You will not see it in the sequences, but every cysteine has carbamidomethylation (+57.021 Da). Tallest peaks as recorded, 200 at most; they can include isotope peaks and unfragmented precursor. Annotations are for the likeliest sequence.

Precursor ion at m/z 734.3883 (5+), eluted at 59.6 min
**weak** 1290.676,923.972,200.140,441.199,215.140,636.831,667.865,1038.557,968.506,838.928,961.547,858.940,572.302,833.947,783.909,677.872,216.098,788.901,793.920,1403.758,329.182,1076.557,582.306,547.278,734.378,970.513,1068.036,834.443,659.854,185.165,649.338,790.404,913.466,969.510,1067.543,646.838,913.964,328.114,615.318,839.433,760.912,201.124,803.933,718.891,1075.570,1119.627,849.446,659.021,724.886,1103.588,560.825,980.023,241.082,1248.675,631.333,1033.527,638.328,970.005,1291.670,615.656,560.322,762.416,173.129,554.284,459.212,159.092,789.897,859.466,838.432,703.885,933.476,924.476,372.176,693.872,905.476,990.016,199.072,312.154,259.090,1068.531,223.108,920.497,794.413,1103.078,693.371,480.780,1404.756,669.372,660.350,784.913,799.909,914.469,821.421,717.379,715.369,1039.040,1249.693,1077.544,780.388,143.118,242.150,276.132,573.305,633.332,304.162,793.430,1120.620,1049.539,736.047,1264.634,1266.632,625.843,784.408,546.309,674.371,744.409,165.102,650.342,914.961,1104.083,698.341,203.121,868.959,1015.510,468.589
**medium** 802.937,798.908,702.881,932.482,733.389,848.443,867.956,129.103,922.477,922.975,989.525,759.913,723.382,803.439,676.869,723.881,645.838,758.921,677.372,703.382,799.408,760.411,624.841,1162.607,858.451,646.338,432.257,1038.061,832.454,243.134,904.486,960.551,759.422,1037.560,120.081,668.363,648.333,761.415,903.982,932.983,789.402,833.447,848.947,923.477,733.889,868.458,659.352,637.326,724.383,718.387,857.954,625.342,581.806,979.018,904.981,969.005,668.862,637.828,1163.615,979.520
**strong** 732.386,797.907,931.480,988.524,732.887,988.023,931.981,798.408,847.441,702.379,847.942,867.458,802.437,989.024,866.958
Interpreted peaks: 432.257 y3 +REK | 648.333 y5 +TD | 832.454 y7 +AL | 960.551 y8 +K | 480.780 y8(2+) | 1075.570 y9 +D | 1162.607 y10 +S | 581.806 y10(2+) | 1290.676 y11 +Q | 645.838 y11(2+) | 1403.758 y12 +L | 702.379 y12(2+) | 468.589 y12(3+) | 758.921 y13(2+) +I | 802.437 y14(2+) +S | 866.958 y15(2+) +E | 931.480 y16(2+) +E | 988.023 y17(2+) +I | 659.021 y17(3+) | 1037.560 y18(2+) +V | 1103.078 y19(2+) +M | 200.140 b2 +AK | 329.182 b3 +E | 1119.627 b9 | 560.322 b9(2+) | 1248.675 b10 +E | 624.841 b10(2+) | 668.363 b11(2+) +S | 732.386 b12(2+) +Q | 797.907 b13(2+) +M | 847.441 b14(2+) +V | 903.982 b15(2+) +I | 968.506 b16(2+) +E | 129.103 y1-18 | 636.831 y11-18(2+) | 637.326 y11-17(2+) | 693.371 y12-18(2+) | 693.872 y12-17(2+) | 793.920 y14-17(2+) | 857.954 y15-18(2+) | 858.451 y15-17(2+) | 922.477 y16-18(2+) | 979.018 y17-18(2+) | 1266.632 y22-17(2+) | 312.154 b3-17 | 659.352 b11-18(2+) | 723.382 b12-18(2+) | 788.901 b13-18(2+) | 838.432 b14-18(2+) | 838.928 b14-17(2+) | 1067.543 b18-18(2+) | 173.129 SI-28 internal | 201.124 SI internal | 215.140 LT internal | 216.098 SQ internal | 241.082 EE-18 internal | 242.150 LQ internal | 243.134 LE internal | 259.090 EE internal | 276.132 FQ internal | 372.176 IEE internal | 459.212 IEES internal | 120.081 imm(F) | 560.825 b9(2+) iso1 | 582.306 y10(2+) iso1 | 625.342 b10(2+) iso1 | 625.843 b10(2+) iso2 | 637.828 y11-17(2+) iso1 | 638.328 y11-17(2+) iso2 | 646.338 y11(2+) iso1 | 646.838 y11(2+) iso2 | 649.338 y5 iso1 | 650.342 y5 iso2 | 659.854 b11-18(2+) iso1 | 660.350 b11-18(2+) iso2 | 668.862 b11(2+) iso1 | 702.881 y12(2+) iso1 | 703.382 y12(2+) iso2 | 703.885 y12(2+) iso3 | 723.881 b12-18(2+) iso1 | 724.383 b12-18(2+) iso2 | 724.886 b12-18(2+) iso3 | 732.887 b12(2+) iso1 | 733.389 b12(2+) iso2 | 733.889 b12(2+) iso3 | 759.422 y13(2+) iso1 | 789.402 b13-18(2+) iso1 | 789.897 b13-18(2+) iso2 | 790.404 b13-18(2+) iso3 | 798.408 b13(2+) iso1 | 798.908 b13(2+) iso2 | 799.408 b13(2+) iso3 | 802.937 y14(2+) iso1 | 803.439 y14(2+) iso2 | 803.933 y14(2+) iso3 | 839.433 b14-17(2+) iso1 | 847.942 b14(2+) iso1 | 848.443 b14(2+) iso2 | 848.947 b14(2+) iso3 | 867.458 y15(2+) iso1 | 867.956 y15(2+) iso2 | 868.458 y15(2+) iso3 | 904.486 b15(2+) iso1 | 904.981 b15(2+) iso2 | 905.476 b15(2+) iso3 | 922.975 y16-18(2+) iso1 | 923.477 y16-18(2+) iso2 | 923.972 y16-18(2+) iso3 | 931.981 y16(2+) iso1 | 932.482 y16(2+) iso2 | 932.983 y16(2+) iso3 | 961.547 y8 iso1 | 969.005 b16(2+) iso1 | 969.510 b16(2+) iso2 | 970.005 b16(2+) iso3 | 979.520 y17-18(2+) iso1 | 980.023 y17-18(2+) iso2 | 988.524 y17(2+) iso1 | 989.024 y17(2+) iso2 | 989.525 y17(2+) iso3 | 1038.061 y18(2+) iso1 | 1038.557 y18(2+) iso2 | 1068.036 b18-18(2+) iso1 | 1068.531 b18-18(2+) iso2 | 1103.588 y19(2+) iso1 | 1104.083 y19(2+) iso2 | 1163.615 y10 iso1 | 1291.670 y11 iso1 | 1404.756 y12 iso1
Rank 1: AKEVFQRFLESQMVIEESILQSDKALTDREK (0.99)
PTMs: none
Elemental formula: C160H263N43O53S
Monoisotopic mass: 3666.8927 Da
Precursor mass error: +3.4 ppm
Share of listed intensity explained: 84%
From protein: Guanylate-binding protein 6 (GBP6, Q6ZN66)
Protein's organism: Homo sapiens
Stretches of unproven order: A1-K2, V4-L9, A25-L26, T27-D28, R29-K31

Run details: Organism of origin: Homo sapiens. Protease for the digest: trypsin. Note that fragmentation was by HCD.